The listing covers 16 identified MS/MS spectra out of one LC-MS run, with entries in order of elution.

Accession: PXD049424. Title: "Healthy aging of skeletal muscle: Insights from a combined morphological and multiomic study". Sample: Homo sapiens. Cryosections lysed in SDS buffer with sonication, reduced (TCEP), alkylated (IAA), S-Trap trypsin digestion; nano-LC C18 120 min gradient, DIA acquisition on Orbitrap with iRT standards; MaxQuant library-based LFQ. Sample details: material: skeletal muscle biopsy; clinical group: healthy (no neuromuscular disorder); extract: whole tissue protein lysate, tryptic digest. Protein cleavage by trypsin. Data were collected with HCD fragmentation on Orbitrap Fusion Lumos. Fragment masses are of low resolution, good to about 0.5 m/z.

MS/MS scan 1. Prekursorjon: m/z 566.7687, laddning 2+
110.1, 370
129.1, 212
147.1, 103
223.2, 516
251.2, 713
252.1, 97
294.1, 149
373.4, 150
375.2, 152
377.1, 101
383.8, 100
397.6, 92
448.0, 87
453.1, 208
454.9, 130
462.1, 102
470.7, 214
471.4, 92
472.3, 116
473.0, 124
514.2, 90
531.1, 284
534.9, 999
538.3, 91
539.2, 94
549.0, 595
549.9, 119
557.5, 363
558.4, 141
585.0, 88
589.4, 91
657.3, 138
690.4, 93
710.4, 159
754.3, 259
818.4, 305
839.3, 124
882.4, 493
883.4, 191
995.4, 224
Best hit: HLKSEDEM(ox)K - 99%
Chemical formula: C46H77N13O18S
Error: -0.2 ppm
Cleavages seen: 7 of 8
Assigned peaks: y1 (147.1) | y2 (294.1) | y4 (538.3) | y6 (754.3) | y7 (882.4) | y8 (995.4) | b2 (251.2) | b6 (710.4) | b7 (839.3) | y1-H2O (129.1) | a2 (223.2) | precursor-H2O++ (557.5) | y7 isotope (883.4)

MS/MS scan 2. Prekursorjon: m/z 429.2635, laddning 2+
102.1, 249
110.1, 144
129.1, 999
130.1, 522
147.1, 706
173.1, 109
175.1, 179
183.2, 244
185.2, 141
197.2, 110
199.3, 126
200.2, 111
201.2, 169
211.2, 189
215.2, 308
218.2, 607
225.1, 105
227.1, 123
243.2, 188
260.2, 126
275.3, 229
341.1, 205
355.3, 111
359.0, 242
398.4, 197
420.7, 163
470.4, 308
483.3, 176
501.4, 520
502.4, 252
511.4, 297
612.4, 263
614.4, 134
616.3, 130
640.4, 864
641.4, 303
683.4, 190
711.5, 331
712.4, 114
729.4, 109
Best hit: QLRLEAK - 99%
Chemical formula: C37H68N12O11
Error: -0.7 ppm
Cleavages seen: 6 of 6
Assigned peaks: y1 (147.1) | y2 (218.2) | y5 (616.3) | y6 (729.4) | b3 (398.4) | b4 (511.4) | b5 (640.4) | b6 (711.5) | y1-H2O (129.1) | y2-NH3 (201.2) | b2-NH3 (225.1) | a5 (612.4) | a6 (683.4) | b5 isotope (641.4)

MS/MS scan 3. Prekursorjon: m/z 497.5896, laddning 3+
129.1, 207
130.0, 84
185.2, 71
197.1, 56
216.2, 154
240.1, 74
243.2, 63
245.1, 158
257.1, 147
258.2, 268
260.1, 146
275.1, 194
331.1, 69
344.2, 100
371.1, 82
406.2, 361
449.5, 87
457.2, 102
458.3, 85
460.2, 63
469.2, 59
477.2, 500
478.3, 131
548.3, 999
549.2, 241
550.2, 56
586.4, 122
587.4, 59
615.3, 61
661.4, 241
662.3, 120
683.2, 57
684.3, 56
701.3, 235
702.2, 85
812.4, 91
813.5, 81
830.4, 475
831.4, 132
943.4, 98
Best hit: SKQLEDELAAMQK - 99%
Chemical formula: C62H107N17O23S
Error: +1.6 ppm
Cleavages seen: 10 of 12
Assigned peaks: y2 (275.1) | y3 (406.2) | y4 (477.2) | y5 (548.3) | y6 (661.4) | y6++ (331.1) | b2 (216.2) | b3 (344.2) | b4 (457.2) | b5 (586.4) | b6 (701.3) | b7 (830.4) | b8 (943.4) | y1-H2O (129.1) | y2-H2O (257.1) | y2-NH3 (258.2) | y4-NH3 (460.2) | b6-H2O (683.2) | y4 isotope (478.3) | y5 isotope (549.2) | b5 isotope (587.4) | y6 isotope (662.3) | b6 isotope (702.2) | b7 isotope (831.4)

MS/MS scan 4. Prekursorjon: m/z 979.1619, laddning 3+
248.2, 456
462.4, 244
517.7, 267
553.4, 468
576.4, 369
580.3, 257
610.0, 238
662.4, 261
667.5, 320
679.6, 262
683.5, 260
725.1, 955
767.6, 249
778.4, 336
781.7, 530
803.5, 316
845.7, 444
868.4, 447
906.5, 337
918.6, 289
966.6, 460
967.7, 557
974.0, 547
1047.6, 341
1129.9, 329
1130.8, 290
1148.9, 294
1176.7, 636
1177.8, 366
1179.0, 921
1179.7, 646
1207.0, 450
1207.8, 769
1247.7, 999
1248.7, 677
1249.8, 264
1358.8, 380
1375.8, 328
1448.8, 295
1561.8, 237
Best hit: KALQEAHQQALDDLQAEEDKVNSLNK - 90%
Chemical formula: C123H203N37O46
Error: -1.5 ppm
Cleavages seen: 9 of 25
Assigned peaks: b7 (778.4) | b8 (906.5) | b9++ (517.7) | b10++ (553.4) | b11++ (610.0) | b12++ (667.5) | b13 (1448.8) | b13++ (725.1) | b14 (1561.8) | b14++ (781.7) | b15++ (845.7)

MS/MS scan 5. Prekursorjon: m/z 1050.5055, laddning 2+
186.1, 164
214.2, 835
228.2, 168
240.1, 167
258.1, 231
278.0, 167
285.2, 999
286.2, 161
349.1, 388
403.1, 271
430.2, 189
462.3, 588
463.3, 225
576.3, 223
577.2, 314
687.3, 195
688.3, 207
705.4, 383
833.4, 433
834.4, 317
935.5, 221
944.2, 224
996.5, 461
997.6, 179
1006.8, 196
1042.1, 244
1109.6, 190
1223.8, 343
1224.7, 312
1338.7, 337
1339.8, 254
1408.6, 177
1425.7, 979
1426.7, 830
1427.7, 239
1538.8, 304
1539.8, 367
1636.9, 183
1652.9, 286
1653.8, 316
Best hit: VNAYNLSDNLYKQDWEK - 99%
Chemical formula: C94H138N24O31
Error: +0.2 ppm
Cleavages seen: 13 of 16
Assigned peaks: y3 (462.3) | y4 (577.2) | y5 (705.4) | y6 (833.4) | y7 (996.5) | y8 (1109.6) | y9 (1223.8) | y10 (1338.7) | y11 (1425.7) | y12 (1538.8) | y13 (1652.9) | y15++ (944.2) | b2 (214.2) | b3 (285.2) | y2-H2O (258.1) | y5-H2O (687.3) | y5-NH3 (688.3) | y11-NH3 (1408.6) | b4-H2O (430.2) | a2 (186.1) | y3 isotope (463.3) | y7 isotope (997.6) | y9 isotope (1224.7) | y10 isotope (1339.8) | y11 isotope (1426.7) | y13 isotope (1653.8)

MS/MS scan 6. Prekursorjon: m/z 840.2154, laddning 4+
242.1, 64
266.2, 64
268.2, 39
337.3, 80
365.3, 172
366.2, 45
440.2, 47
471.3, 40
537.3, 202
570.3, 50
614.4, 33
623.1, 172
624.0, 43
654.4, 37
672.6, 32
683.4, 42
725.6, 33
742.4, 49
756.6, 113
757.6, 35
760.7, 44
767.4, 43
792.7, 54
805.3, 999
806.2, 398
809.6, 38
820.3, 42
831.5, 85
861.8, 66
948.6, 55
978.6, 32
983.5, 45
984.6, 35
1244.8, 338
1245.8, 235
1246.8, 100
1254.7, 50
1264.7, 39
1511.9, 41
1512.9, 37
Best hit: IQKPNEVSSPPTTSAVIPPAVPQAQHLVAQPR - 90%
Chemical formula: C149H245N43O45
Error: +3.6 ppm
Cleavages seen: 12 of 31
Assigned peaks: y4 (471.3) | y5 (570.3) | y6 (683.4) | y8 (948.6) | y11 (1244.8) | y11++ (623.1) | y12++ (672.6) | y14 (1511.9) | y14++ (756.6) | y15++ (805.3) | y16++ (861.8) | b2 (242.1) | b7 (809.6) | b9 (983.5) | b9 isotope (984.6) | y11 isotope (1245.8) | y14 isotope (1512.9)

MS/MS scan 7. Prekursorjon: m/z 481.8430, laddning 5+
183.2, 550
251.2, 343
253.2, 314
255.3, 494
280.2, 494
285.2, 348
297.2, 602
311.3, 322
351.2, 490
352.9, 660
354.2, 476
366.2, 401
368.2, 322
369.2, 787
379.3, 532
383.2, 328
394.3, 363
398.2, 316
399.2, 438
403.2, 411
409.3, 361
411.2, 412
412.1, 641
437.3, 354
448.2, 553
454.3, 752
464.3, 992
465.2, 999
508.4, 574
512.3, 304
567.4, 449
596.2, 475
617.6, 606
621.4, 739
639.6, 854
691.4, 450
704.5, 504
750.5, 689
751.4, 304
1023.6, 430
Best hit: GATSSQAQFHLPMDMVHLVHAK - 90%
Chemical formula: C105H165N31O30S2
Error: +0.3 ppm
Cleavages seen: 5 of 21
Assigned peaks: y4 (454.3) | y5 (567.4) | y6 (704.5) | y11++ (639.6) | b10++ (508.4)

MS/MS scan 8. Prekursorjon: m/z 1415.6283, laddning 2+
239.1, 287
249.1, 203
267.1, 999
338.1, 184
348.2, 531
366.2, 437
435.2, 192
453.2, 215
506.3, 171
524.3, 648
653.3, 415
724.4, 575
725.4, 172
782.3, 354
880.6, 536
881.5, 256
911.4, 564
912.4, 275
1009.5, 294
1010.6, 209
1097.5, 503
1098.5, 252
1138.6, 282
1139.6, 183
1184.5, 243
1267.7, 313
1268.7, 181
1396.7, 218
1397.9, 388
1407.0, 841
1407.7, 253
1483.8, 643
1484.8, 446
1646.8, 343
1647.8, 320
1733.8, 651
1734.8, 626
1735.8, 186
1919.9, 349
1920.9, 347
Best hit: HEVSAEEEWSYSEEEEGVSISVYR - 99%
Chemical formula: C122H176N30O48
Error: +5.9 ppm
Cleavages seen: 15 of 23
Assigned peaks: y6 (724.4) | y8 (880.6) | y9 (1009.5) | y10 (1138.6) | y11 (1267.7) | y12 (1396.7) | y13 (1483.8) | y14 (1646.8) | y15 (1733.8) | y16 (1919.9) | b2 (267.1) | b3 (366.2) | b4 (453.2) | b6 (653.3) | b7 (782.3) | b8 (911.4) | b9 (1097.5) | b10 (1184.5) | b2-H2O (249.1) | b3-H2O (348.2) | b4-H2O (435.2) | b5-H2O (506.3) | a2 (239.1) | y2 or a3 (338.1) | y4 or b5 (524.3) | precursor-H2O++ (1407.0) | y6 isotope (725.4) | y8 isotope (881.5) | b8 isotope (912.4) | y9 isotope (1010.6) | b9 isotope (1098.5) | y10 isotope (1139.6) | y11 isotope (1268.7) | y13 isotope (1484.8) | y14 isotope (1647.8) | y15 isotope (1734.8) | y16 isotope (1920.9)

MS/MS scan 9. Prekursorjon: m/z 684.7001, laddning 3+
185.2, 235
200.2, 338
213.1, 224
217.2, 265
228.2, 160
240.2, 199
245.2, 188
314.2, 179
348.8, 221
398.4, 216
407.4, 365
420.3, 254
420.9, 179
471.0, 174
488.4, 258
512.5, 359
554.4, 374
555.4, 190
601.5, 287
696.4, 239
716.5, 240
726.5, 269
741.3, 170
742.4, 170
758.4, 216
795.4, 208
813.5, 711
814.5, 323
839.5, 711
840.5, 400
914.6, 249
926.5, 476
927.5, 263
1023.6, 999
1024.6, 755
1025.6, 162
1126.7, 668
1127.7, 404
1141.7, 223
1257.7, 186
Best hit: DKTTIHVMPDTPDILLSR - 99%
Chemical formula: C89H150N24O29S
Error: +3.1 ppm
Cleavages seen: 10 of 17
Assigned peaks: y4 (488.4) | y5 (601.5) | y6 (716.5) | y7 (813.5) | y7++ (407.4) | y8 (914.6) | y10 (1126.7) | y11 (1257.7) | b6 (696.4) | b6++ (348.8) | b7 (795.4) | b7++ (398.4) | b8 (926.5) | b9 (1023.6) | b9++ (512.5) | b13++ (726.5) | b15++ (839.5) | y7 isotope (814.5) | b8 isotope (927.5) | b9 isotope (1024.6) | y10 isotope (1127.7)

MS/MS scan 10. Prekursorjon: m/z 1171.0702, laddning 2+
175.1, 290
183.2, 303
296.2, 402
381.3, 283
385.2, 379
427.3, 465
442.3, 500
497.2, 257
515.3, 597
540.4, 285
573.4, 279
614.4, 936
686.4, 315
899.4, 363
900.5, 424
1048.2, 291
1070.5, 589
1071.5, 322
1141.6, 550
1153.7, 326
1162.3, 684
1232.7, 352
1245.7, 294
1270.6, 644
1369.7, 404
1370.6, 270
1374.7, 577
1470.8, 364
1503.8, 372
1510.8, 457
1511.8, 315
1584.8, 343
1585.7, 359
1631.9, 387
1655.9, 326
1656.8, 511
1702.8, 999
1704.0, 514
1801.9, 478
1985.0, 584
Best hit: ALQEMLANTVEAGVESSQGGGHR - 90%
Chemical formula: C95H157N31O36S
Error: +5.6 ppm
Cleavages seen: 10 of 22
Assigned peaks: y1 (175.1) | y11 (1070.5) | y12 (1141.6) | y13 (1270.6) | y14 (1369.7) | y15 (1470.8) | y16 (1584.8) | y17 (1655.9) | b4 (442.3) | b5 (573.4) | b6 (686.4) | b3-NH3 (296.2) | precursor-H2O++ (1162.3) | y11 isotope (1071.5) | y14 isotope (1370.6) | y16 isotope (1585.7)

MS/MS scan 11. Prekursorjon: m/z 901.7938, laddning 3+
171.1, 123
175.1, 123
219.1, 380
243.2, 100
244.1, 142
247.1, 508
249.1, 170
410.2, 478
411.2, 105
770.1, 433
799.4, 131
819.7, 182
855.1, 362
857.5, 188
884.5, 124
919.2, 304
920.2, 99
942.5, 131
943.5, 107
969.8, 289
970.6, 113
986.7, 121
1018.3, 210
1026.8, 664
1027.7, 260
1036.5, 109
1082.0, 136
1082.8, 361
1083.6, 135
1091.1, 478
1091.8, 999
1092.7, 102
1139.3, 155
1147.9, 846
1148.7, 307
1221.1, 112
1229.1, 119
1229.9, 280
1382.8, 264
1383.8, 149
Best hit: DMYLENTQAVRPLGEEGPQTLSVR - 90%
Chemical formula: C115H187N33O40S
Error: +9.7 ppm
Cleavages seen: 13 of 23
Assigned peaks: y1 (175.1) | y8 (857.5) | y9 (986.7) | y13 (1382.8) | y14++ (770.1) | y15++ (819.7) | y16++ (855.1) | y17++ (919.2) | y18++ (969.8) | y19++ (1026.8) | y20++ (1091.1) | y21++ (1147.9) | y22++ (1229.1) | b2 (247.1) | b3 (410.2) | a2 (219.1) | b3 isotope (411.2) | y13 isotope (1383.8)

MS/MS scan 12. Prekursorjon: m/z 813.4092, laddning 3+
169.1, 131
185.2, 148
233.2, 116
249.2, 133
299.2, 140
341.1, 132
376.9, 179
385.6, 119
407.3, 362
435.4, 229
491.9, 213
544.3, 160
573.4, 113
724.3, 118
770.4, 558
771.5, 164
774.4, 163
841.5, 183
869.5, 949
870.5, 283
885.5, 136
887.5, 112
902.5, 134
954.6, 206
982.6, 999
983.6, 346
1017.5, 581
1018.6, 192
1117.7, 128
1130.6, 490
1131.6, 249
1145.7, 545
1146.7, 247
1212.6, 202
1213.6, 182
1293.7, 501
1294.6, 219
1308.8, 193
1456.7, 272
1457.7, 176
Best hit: RVQEVSAVLYYLDQTEHPYK - 90%
Chemical formula: C111H168N28O34
Error: -9.0 ppm
Cleavages seen: 10 of 19
Assigned peaks: y3 (407.3) | y4 (544.3) | y6 (774.4) | y7 (902.5) | y8 (1017.5) | y9 (1130.6) | y10 (1293.7) | y11 (1456.7) | b7 (770.4) | b8 (869.5) | b8++ (435.4) | b9 (982.6) | b9++ (491.9) | b10 (1145.7) | b10++ (573.4) | b11 (1308.8) | y7-NH3 (885.5) | a8 (841.5) | a9 or y16-H2O++ (954.6) | b7 isotope (771.5) | b9 isotope (983.6) | y8 isotope (1018.6) | y9 isotope (1131.6) | y10 isotope (1294.6) | y11 isotope (1457.7)

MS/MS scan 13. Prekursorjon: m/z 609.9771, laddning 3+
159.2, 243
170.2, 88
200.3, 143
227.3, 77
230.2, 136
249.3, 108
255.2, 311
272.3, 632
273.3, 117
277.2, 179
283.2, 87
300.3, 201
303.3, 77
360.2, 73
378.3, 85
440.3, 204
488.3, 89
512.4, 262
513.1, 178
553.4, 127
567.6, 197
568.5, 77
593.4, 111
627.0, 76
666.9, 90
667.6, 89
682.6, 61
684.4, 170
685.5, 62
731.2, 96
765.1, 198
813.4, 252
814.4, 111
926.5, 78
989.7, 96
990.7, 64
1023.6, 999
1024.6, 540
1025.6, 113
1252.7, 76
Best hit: WLFETQPLEMIHQR - 99%
Chemical formula: C84H126N22O22S
Error: -2.4 ppm
Cleavages seen: 9 of 13
Assigned peaks: y2 (303.3) | y3 (440.3) | y4 (553.4) | y4++ (277.2) | y5 (684.4) | y6 (813.4) | y7 (926.5) | y8 (1023.6) | y8++ (512.4) | y10 (1252.7) | y10++ (627.0) | y12++ (765.1) | b2 (300.3) | y11-H2O++ (682.6) | b2-NH3 (283.2) | a2 (272.3) | W immonium (159.2) | y5 isotope (685.5) | y6 isotope (814.4) | y8 isotope (1024.6)

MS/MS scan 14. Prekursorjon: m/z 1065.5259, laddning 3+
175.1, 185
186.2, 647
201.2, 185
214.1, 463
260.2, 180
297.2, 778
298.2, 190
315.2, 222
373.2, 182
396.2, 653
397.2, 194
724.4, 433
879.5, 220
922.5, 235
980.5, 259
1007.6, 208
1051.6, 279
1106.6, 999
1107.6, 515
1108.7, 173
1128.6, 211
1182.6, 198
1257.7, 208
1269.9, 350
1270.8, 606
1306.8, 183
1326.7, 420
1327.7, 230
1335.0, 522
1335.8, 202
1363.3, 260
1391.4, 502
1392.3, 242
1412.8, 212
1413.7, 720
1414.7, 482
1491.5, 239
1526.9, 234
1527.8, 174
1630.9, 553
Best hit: NVTVIEGESVTLEC(cam)HISGYPSPTVTWYR - 90%
Chemical formula: C142H216N36O46S
Error: +5.3 ppm
Cleavages seen: 11 of 27
Assigned peaks: y1 (175.1) | y5 (724.4) | y7 (922.5) | y9 (1106.6) | y11 (1326.7) | y12 (1413.7) | y13 (1526.9) | y23++ (1335.0) | y24++ (1391.4) | y26++ (1491.5) | b2 (214.1) | b3 (315.2) | b3-H2O (297.2) | b4-H2O (396.2) | a2 (186.2) | y22++ or y10 (1269.9) | y9 isotope (1107.6) | y11 isotope (1327.7) | y12 isotope (1414.7) | y13 isotope (1527.8)

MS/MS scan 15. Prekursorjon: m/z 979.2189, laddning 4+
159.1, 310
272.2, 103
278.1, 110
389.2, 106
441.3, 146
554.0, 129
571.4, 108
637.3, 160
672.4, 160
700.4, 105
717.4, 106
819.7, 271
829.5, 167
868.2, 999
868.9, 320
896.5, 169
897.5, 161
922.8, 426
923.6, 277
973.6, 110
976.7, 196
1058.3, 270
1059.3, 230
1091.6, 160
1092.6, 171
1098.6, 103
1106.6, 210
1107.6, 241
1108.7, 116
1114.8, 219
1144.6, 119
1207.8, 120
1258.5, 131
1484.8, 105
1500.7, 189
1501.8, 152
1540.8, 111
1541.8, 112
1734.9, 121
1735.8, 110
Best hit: KVLMVEEPSMNLEWLYGC(cam)PPPYHTFEEPVYMK - 90%
Chemical formula: C181H265N39O50S4
Error: +4.8 ppm
Cleavages seen: 15 of 31
Assigned peaks: y2 (278.1) | y3 (441.3) | y5 (637.3) | y12 (1540.8) | y13++ (819.7) | y14 (1734.9) | y14++ (868.2) | y16++ (976.7) | y17++ (1058.3) | y18++ (1114.8) | y19++ (1207.8) | b5 (571.4) | b6 (700.4) | b7 (829.5) | b10 (1144.6) | b11 (1258.5) | b13 (1500.7) | a6 (672.4) | W immonium (159.1) | b13 isotope (1501.8) | y12 isotope (1541.8) | y14 isotope (1735.8)

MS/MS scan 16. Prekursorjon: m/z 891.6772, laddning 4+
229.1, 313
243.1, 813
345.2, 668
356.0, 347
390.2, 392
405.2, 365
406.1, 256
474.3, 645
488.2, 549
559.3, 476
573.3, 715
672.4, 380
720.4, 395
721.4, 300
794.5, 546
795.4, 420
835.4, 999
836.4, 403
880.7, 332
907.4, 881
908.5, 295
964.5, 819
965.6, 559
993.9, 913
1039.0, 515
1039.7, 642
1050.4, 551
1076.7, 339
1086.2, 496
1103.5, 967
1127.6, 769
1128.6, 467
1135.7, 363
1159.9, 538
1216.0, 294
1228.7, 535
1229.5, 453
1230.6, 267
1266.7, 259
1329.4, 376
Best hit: IEFEQFLPMMQAISNNKDQATYEDFVEGLR - 99%
Chemical formula: C158H239N39O51S2
Error: +1.4 ppm
Cleavages seen: 16 of 29
Assigned peaks: y3 (345.2) | y4 (474.3) | y5 (573.3) | y6 (720.4) | y7 (835.4) | y8 (964.5) | y9 (1127.6) | y10 (1228.7) | y17++ (993.9) | y18++ (1050.4) | y23++ (1329.4) | b2 (243.1) | b3 (390.2) | b6 (794.5) | b7 (907.4) | b9 (1135.7) | b10 (1266.7) | y7 isotope (836.4) | b7 isotope (908.5) | y8 isotope (965.6) | y9 isotope (1128.6) | y10 isotope (1229.5)